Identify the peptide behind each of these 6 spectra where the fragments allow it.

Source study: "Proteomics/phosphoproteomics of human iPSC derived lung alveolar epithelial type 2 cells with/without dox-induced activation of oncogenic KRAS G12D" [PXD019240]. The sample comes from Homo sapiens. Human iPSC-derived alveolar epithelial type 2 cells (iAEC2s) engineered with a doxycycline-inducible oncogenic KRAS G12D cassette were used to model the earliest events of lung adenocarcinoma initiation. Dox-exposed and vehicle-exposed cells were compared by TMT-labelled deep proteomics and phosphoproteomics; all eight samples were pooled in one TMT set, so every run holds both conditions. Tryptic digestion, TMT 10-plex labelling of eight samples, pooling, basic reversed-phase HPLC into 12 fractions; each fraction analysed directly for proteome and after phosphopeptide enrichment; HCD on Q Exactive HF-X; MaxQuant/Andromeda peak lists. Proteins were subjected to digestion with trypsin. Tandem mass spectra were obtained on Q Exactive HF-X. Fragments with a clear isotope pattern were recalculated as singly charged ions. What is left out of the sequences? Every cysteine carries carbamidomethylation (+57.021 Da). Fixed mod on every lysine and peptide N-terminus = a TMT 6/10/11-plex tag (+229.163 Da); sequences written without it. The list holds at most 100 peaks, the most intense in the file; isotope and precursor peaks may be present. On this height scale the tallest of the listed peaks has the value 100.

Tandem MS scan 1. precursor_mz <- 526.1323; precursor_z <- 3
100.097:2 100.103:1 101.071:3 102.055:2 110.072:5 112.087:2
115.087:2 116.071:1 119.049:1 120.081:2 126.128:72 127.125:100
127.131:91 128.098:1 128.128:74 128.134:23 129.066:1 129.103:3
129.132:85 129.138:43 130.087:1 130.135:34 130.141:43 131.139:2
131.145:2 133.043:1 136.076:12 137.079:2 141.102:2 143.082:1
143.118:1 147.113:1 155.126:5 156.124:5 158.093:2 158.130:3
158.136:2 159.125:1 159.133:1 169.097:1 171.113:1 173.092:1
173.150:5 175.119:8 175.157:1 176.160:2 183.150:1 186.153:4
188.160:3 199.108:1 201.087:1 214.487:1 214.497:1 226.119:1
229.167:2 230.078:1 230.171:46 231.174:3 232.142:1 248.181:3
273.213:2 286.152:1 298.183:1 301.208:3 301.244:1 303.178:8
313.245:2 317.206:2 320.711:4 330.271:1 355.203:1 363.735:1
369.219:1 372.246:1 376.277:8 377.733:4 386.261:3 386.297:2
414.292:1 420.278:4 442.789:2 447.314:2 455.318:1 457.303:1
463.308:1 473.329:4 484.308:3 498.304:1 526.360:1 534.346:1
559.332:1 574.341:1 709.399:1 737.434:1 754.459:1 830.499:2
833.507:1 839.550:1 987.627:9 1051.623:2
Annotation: none
Best hit: unidentified

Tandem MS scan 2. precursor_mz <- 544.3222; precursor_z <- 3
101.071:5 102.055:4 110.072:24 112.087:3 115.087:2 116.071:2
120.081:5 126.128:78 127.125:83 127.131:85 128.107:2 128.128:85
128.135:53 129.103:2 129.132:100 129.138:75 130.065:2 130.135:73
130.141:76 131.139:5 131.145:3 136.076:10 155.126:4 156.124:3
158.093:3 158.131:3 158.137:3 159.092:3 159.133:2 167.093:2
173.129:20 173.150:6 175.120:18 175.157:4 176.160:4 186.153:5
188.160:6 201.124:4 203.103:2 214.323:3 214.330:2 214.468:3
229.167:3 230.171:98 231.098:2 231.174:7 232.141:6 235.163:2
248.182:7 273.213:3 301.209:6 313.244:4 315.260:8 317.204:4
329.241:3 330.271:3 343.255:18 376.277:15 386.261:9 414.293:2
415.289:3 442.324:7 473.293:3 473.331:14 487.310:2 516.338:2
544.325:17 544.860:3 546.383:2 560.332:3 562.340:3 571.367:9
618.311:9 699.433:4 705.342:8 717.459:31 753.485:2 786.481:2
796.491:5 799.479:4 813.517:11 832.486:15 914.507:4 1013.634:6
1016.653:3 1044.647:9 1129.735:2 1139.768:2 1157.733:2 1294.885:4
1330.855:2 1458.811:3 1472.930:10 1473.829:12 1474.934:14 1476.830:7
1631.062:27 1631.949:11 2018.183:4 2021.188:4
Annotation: none
Best hit: not identified

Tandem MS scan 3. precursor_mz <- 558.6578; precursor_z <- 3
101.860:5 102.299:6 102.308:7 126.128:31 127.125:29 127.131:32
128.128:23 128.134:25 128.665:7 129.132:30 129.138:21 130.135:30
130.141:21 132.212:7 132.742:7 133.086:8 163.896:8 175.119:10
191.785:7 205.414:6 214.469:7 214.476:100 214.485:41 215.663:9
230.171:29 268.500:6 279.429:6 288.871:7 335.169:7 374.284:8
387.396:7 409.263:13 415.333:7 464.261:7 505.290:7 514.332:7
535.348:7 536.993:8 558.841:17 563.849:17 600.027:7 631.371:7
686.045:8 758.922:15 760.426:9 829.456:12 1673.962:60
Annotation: y1 = 175.12, y8 = 829.46, b6(2+) = 563.85, precursor = 1673.96, whole tag = 230.17, reporter = 126.13, reporter = 127.13, reporter = 127.13, reporter = 128.13, reporter = 128.13, reporter = 129.13, reporter = 129.14, reporter = 130.14, reporter = 130.14
Best hit: EKEPIAASTNR, probability 65%; alternatively something unlisted, probability 35%

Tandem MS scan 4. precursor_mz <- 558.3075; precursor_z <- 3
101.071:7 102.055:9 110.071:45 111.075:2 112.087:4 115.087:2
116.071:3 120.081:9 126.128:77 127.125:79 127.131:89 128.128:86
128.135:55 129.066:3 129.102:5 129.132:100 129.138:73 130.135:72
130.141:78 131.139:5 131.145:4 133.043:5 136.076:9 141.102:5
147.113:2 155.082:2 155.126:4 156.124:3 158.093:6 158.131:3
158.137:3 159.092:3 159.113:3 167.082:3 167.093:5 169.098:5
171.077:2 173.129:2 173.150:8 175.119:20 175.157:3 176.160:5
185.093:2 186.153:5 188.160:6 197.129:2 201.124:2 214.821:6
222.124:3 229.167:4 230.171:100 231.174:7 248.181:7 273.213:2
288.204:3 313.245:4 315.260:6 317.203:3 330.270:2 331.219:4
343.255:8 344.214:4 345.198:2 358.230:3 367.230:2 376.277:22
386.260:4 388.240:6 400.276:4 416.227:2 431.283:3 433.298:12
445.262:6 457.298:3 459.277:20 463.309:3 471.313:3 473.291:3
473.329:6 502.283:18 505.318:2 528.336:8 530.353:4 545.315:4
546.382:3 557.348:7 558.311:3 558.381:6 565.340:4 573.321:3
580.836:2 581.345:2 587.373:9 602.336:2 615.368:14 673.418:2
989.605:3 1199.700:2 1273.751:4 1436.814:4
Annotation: none
Best hit: not identified

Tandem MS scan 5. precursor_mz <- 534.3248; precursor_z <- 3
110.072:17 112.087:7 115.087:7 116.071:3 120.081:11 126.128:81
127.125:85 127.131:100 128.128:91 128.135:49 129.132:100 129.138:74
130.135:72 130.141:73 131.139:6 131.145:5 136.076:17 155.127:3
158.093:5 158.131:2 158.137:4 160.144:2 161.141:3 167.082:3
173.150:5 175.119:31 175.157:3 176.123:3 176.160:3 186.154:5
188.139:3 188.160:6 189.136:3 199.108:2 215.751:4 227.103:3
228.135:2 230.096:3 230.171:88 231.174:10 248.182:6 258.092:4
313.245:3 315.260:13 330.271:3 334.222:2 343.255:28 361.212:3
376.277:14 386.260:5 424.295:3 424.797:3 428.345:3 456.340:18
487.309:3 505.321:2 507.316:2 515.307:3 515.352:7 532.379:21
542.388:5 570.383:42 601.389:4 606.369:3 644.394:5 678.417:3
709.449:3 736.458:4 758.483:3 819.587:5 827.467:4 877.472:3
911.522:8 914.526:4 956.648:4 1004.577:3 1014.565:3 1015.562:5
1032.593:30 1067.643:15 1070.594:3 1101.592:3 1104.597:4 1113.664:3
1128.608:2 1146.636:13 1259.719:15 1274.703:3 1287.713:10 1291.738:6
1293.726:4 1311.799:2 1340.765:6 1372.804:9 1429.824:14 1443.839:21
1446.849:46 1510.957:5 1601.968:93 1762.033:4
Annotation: y1 = 175.12, y2 = 532.38, b1 = 343.26, b2 = 456.34, b3 = 570.38, b5 = 827.47, y1-17 = 158.09, y2-17 = 515.35, y3-17 = 644.39, y6-17 = 1014.57, y7-17 = 1128.61, a1 = 315.26, a2 = 428.35, a3 = 542.39, imm R-17 = 112.09, whole tag = 230.17, reporter = 126.13, reporter = 127.13, reporter = 127.13, reporter = 128.13, reporter = 128.14, reporter = 129.13, reporter = 129.14, reporter = 130.14, reporter = 130.14, reporter = 131.14, reporter = 131.15, y1 13C = 176.12, whole tag 13C = 231.17
Best hit: LLNPCLEKR, probability 90%
Intensity explained: 66%

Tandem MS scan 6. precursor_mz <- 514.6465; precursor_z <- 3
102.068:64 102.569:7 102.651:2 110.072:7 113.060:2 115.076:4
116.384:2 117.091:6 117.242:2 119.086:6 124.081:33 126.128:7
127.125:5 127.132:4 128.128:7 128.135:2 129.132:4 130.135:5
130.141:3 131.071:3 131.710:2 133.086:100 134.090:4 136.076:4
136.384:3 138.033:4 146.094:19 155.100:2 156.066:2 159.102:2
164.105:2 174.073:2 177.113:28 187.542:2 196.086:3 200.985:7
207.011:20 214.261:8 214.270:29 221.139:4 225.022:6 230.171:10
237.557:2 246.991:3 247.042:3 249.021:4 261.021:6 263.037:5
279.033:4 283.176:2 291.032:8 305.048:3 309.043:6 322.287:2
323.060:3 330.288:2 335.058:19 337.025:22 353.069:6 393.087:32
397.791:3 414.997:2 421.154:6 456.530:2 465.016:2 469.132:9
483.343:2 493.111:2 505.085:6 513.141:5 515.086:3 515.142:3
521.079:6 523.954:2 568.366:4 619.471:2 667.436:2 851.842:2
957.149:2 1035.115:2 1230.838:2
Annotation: none
Best hit: no peptide assigned